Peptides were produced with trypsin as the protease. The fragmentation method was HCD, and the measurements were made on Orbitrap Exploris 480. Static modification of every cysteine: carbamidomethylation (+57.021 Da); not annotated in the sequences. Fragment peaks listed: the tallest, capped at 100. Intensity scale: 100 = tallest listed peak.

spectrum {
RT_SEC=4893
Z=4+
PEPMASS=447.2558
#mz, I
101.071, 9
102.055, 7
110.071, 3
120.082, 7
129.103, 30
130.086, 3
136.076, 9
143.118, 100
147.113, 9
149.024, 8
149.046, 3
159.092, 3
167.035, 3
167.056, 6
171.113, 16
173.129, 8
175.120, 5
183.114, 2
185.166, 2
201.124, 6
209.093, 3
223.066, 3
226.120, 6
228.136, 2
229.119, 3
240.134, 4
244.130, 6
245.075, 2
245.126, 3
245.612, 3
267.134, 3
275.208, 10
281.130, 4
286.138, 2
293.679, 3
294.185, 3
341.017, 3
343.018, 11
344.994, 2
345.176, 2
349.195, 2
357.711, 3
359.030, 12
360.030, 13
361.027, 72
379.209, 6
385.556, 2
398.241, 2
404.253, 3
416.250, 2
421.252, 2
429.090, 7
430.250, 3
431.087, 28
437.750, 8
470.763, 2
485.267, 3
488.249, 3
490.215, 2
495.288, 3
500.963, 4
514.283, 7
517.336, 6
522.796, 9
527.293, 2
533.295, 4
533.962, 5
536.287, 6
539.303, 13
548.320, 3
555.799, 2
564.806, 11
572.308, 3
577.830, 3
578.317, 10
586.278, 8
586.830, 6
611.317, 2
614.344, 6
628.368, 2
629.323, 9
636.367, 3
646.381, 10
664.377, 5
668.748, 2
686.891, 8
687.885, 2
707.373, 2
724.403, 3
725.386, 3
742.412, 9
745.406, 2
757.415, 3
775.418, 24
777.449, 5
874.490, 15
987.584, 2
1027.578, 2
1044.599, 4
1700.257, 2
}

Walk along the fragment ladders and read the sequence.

Since the precursor at m/z 447.2558 has charge 4+, its neutral mass is 1784.994 Da.

Stepping through the y ions from the C-terminus, beginning from water plus a proton (19.018):
y1 147.113: +128.095 = K
y2 275.208: +128.095 = K
y3 404.253: +129.045 = E
y4 517.336: +113.083 = L/I
y5 646.381: +129.045 = E
y6 775.418: +129.037 = E
y7 874.490: +99.072 = V
y8 987.584: +113.094 = L/I
y9 1044.599: +57.015 = G
From the end of the y ladder to the whole peptide (MH+): 741.40 = a gap, not read here

b ions: N-terminus first, starting mass one proton (1.007):
b2 171.113: +170.106 = a gap that could be A + V, or G + L/I
b3 286.138: +115.025 = D
b(n) 614.344: +328.206 = a gap, not read here
b(n) 742.412: +128.068 = Q

Partial sequence: [170.106]D[328.206]QGLVEELEKK. L is written for L/I.

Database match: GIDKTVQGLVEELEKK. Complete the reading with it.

The gap of 170.106 is GI, calculated 170.106.
The gap of 328.206 is KTV, calculated 328.211.
Peptide mass: 1784.988 Da (calculated).

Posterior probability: 0.99
Peak annotations: y1+ (147.113); y2+ (275.208); y3+ (404.253); y4+ (517.336); y5+ (646.381); y6+ (775.418); y7+ (874.490); y7++ (437.750); y8+ (987.584); y9+ (1044.599); y9++ (522.796); y10++ (586.830); y11++ (636.367); y12++ (686.891); y13+++ (500.963); y14+++ (539.303); b2+ (171.113); b3+ (286.138); b6+ (614.344); b7+ (742.412); y1-H2O+ (129.103); y1-NH3+ (130.086); y5-H2O+ (628.368); y6-H2O+ (757.415); y6-H2O++ (379.209); y9-NH3+ (1027.578); y9-NH3++ (514.283); y10-H2O++ (577.830); y10-NH3++ (578.317); b7-H2O+ (724.403); b7-NH3+ (725.386); a2+ (143.118); internal TV-CO (173.129); internal TV-H2O (183.114); internal TV (201.124); internal VQ (228.136); internal ID (229.119); internal DK (244.130); internal DKT (345.176); internal VQGL (398.241); immonium Q (101.071); immonium E (102.055)